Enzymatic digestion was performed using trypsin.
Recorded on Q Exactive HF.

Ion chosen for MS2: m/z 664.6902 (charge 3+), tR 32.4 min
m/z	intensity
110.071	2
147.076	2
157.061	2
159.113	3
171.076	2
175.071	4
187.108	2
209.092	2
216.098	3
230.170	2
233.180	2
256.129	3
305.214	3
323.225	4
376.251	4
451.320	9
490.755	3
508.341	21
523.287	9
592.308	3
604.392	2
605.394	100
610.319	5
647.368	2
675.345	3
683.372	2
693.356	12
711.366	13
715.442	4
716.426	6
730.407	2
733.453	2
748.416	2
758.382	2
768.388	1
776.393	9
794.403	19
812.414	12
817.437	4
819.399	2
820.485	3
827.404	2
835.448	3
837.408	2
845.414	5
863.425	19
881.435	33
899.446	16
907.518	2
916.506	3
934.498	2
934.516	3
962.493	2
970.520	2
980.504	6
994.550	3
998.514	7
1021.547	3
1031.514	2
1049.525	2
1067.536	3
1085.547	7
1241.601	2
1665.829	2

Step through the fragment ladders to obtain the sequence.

Precursor: m/z 664.6902; charge: 3+; neutral mass: 1991.049 Da.

The y ladder begins at 19.018 (water plus a proton) and is read from the C-terminus:
y1 451.320: +432.302 = K(+304.21)
y2 508.341: +57.021 = G
y3 605.394: +97.053 = P
y4 733.453: +128.059 = Q
y5 820.485: +87.032 = S
y6 907.518: +87.033 = S
y7 994.550: +87.032 = S
Beyond the last y ion, up to the whole peptide (MH+): 997.51 = a stretch of undetermined residues

b series read N-terminus first; origin at a proton (1.007):
b1 376.251: +375.244 = A with the terminal +304.21
b2 523.287: +147.036 = M(+15.99)
b3 610.319: +87.032 = S
b4 711.366: +101.047 = T
b5 812.414: +101.048 = T
b6 899.446: +87.032 = S
b7 998.514: +99.068 = V
b8 1085.547: +87.033 = S

The spectrum is assigned to [TMTpro]-AM[Oxidation]STTSVSSSQPGK[TMTpro], calculated mass 1991.049 Da.

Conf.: firm, 99%
Matched peaks:
147.076: int(SS-CO)
157.061: int(SS-H2O)
159.113: int(SV-CO)
175.071: int(SS)
187.108: int(SV)
216.098: int(SQ)
305.214: cleaved tag
376.251: b1
451.320: y1
508.341: y2
523.287: b2
592.308: b3-H2O
605.394: y3
610.319: b3
647.368: b4-CH4SO
683.372: a4
693.356: b4-H2O
711.366: b4
715.442: y4-H2O
716.426: y4-NH3
733.453: y4
748.416: b5-CH4SO
794.403: b5-H2O
812.414: b5
820.485: y5
835.448: b6-CH4SO
881.435: b6-H2O
899.446: b6
907.518: y6
934.516: b7-CH4SO
970.520: a7
980.504: b7-H2O
994.550: y7
998.514: b7
1021.547: b8-CH4SO
1067.536: b8-H2O
1085.547: b8
1241.601: b10-H2O